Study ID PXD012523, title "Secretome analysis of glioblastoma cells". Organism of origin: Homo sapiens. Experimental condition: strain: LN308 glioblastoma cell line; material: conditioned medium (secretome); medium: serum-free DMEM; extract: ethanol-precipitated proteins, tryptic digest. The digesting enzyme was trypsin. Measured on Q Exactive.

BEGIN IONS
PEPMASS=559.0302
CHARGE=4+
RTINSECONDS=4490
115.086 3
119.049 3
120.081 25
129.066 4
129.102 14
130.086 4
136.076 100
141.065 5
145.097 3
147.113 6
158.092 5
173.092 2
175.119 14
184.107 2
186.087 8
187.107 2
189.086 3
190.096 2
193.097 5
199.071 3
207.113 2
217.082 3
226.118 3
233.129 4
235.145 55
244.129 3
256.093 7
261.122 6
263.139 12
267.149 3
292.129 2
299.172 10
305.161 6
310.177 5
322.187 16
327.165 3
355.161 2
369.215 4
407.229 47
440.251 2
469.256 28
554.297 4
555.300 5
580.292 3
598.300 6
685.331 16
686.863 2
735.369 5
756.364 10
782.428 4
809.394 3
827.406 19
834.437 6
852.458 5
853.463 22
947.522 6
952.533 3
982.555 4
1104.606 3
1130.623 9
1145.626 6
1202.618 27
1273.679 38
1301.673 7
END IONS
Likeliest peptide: not identified
Precursor neutral mass: 2232.092 Da